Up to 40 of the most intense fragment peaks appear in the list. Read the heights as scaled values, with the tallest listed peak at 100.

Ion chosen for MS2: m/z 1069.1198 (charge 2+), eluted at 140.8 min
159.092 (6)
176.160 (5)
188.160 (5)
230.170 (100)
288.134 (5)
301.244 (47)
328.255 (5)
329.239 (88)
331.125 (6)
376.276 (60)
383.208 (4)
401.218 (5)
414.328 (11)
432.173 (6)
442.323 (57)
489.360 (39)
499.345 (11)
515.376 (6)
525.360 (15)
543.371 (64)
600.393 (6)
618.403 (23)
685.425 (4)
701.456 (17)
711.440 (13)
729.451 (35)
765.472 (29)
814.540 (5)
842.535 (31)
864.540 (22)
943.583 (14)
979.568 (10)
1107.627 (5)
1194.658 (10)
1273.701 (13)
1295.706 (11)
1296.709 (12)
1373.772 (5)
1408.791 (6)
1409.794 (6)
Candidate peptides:
#1 (+229.16)-VITWLTSQDVFEIK(+229.16) (99%)
Modified residues: a TMT 6/10/11-plex tag on the N-terminus and a TMT 6/10/11-plex tag on K14
Formula: C95[13C]8H163N19[15N]2O27
Explained intensity: 96%
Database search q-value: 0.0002
From protein: Hulk, isoform F (hlk, E1JGY6)
Protein positions: 1625-1638
Taxon: Drosophila melanogaster
Residues whose order the peaks leave open: none
Matched peaks: 376.276 (y1); 489.360 (y2); 618.403 (y3); 765.472 (y4); 864.540 (y5); 979.568 (y6); 1107.627 (y7); 1194.658 (y8); 1295.706 (y9); 1408.791 (y10); 329.239 (b1); 442.323 (b2); 543.371 (b3); 729.451 (b4); 842.535 (b5); 943.583 (b6); 1273.701 (b9); 600.393 (y3-H2O); 525.360 (b3-H2O); 711.440 (b4-H2O); 301.244 (a1); 414.328 (a2); 515.376 (a3); 701.456 (a4); 814.540 (a5); 288.134 (internal TW); 331.125 (internal SQD); 383.208 (internal ITW-H2O); 401.218 (internal ITW); 432.173 (internal TSQD); 159.092 (W immonium); 230.170 (whole tag); 1296.709 (y9 isotope); 1409.794 (y10 isotope)

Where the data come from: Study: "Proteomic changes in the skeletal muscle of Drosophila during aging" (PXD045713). This sample is of Drosophila melanogaster origin. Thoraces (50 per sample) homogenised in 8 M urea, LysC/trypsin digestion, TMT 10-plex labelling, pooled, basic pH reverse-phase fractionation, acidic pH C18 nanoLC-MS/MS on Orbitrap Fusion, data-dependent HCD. Recorded for this sample: run type: fraction series; strain: w1118; material: thorax (skeletal muscle), male; mixed conditions: age 1 week and 8 weeks; fraction: 15. Proteins were proteolysed with trypsin. Setup: Orbitrap Fusion, HCD.